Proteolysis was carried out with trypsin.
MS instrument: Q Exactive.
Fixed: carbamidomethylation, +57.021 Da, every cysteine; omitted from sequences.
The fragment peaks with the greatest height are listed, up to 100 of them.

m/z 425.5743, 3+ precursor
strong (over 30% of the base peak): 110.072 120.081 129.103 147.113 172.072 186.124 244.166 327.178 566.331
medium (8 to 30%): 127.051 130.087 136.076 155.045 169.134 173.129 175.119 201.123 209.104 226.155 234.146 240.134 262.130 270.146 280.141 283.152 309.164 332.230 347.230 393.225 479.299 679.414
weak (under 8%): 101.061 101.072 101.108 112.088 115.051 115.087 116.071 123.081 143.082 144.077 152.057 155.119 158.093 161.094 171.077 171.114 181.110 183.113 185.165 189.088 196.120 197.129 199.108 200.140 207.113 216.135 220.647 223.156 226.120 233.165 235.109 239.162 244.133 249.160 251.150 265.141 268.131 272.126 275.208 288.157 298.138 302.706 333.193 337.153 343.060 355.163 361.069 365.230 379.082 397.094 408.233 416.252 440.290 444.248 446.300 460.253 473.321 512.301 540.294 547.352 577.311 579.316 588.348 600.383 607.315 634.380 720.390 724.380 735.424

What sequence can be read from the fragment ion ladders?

The 3+ precursor ion, m/z 425.5743, has neutral mass 1273.701 Da.

y series (read from the C-terminus; start 19.018, water plus a proton):
y1 147.113: +128.095 = K
y2 234.146: +87.033 = S
y3 347.230: +113.084 = L/I
y4 446.300: +99.070 = V
y5 547.352: +101.052 = T
y6 634.380: +87.028 = S
y7 735.424: +101.044 = T
Gap from the last y ion to MH+: 539.28 = a gap, not read here

Take a proton (1.007) as the start and read the b series from the N-terminus:
b2 209.104: +208.097 = a gap that may be A + H (this step gives no order)
b3 280.141: +71.037 = A
b4 393.225: +113.084 = L/I
b5 540.294: +147.069 = F

Sequence with mass gaps: <gap 208.097>ALFTSTVLSK. Any L could be I.

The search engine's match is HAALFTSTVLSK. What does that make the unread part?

Gap 208.097 -> HA (208.096)
The peptide's calculated mass is 1273.703 Da.

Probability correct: 99%
Fragment matches:
mz,ion
101.11,K immonium
110.07,H immonium
120.08,F immonium
129.10,y1-H2O
130.09,y1-NH3
147.11,y1
181.11,a2
209.10,b2
216.14,y2-H2O
234.15,y2
262.13,b3-H2O
270.15,int STV-H2O
280.14,b3
288.16,int STV
347.23,y3
365.23,a4
393.23,b4
446.30,y4
512.30,a5
540.29,b5
547.35,y5
634.38,y6
735.42,y7